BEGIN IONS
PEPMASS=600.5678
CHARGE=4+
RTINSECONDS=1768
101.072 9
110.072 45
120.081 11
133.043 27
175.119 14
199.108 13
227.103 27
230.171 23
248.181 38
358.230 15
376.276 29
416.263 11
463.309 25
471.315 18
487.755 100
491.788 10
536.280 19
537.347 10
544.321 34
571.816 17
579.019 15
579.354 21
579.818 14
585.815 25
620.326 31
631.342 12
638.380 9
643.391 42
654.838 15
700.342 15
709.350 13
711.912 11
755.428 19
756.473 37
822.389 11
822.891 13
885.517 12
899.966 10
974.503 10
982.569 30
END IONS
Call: (+229.16)-VAHHGENPVSC(+57.02)PELVQQLR (confidence 99%)
Mods: a TMT 6/10/11-plex tag on the N-terminus and carbamidomethylation on C11; Monoisotopic mass: 2398.2379 Da; Precursor error: +1.8 ppm; Neutral mass: 2398.242 Da; Order not fixed by the main ion series: V1-N7, S10-C11, Q17-L18
Peaks accounted for: immonium Q at 101.072 | immonium H at 110.072 | immonium C(cam) at 133.043 | y1 at 175.119 | internal PE-CO at 199.108 | internal PE at 227.103 | cleaved tag at 230.171 | y3 at 416.263 | b7^2 at 487.755 | y8^2 at 491.788 | b8^2 at 536.280 | y4 at 544.321 | b9^2 at 585.815 | b10-H2O^2 at 620.326 | y5 at 643.391 | b11-H2O^2 at 700.342 | b11^2 at 709.350 | y6 at 756.473 | b13^2 at 822.389 | b13^2 isotope at 822.891 | y7 at 885.517 | b7 at 974.503 | y8 at 982.569

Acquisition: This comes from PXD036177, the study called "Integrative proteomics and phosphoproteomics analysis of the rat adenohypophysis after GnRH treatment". The biological source of the sample is Rattus norvegicus. Conditions of this sample: material: adenohypophysis; multiplexed conditions: negative control and GnRH (gonadorelin) treated. Protease for the digest: trypsin. Mass spectrometer Q Exactive HF, fragmentation HCD.